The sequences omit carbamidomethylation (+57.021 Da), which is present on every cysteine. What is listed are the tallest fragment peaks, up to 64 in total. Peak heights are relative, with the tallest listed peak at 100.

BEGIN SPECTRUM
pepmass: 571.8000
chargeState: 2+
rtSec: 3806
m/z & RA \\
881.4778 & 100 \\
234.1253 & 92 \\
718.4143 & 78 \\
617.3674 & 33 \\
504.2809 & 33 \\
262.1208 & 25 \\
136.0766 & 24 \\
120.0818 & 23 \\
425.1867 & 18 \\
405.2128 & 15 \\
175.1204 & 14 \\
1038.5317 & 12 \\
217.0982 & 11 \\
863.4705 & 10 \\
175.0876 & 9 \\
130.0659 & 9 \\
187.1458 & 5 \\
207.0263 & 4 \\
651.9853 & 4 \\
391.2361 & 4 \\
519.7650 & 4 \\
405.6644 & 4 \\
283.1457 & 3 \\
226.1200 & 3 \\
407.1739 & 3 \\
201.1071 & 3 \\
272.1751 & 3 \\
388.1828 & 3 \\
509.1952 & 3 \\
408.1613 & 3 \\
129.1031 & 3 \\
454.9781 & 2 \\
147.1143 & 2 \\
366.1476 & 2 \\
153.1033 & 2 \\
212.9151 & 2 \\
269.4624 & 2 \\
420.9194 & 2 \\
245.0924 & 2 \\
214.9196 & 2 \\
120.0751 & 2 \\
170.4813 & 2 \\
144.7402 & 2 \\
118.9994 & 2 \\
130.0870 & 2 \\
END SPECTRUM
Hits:
1. NFYTLVTER: 99%
Molecular formula: C52H79N13O16; Calculated mass: 1141.5768 Da; Error: +7.6 ppm; Matched intensity: 81%; Cleavages seen: 6 of 8; Measured neutral mass: 1141.585 Da; Order taken from the database: N1-F2, T7-E8
Fragment assignments:
ion	m/z
y7	881.4778
a2	234.1253
y6	718.4143
y5	617.3674
y4	504.2809
b2	262.1208
imm Y	136.0766
imm F	120.0818
b3	425.1867
y3	405.2128
y1	175.1204
y7-H2O	863.4705
b3-H2O	407.1739
y3-NH3	388.1828
b3-NH3	408.1613
b2-NH3	245.0924

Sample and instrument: The sample was prepared from Homo sapiens. Protease: trypsin. The fragments were produced by HCD.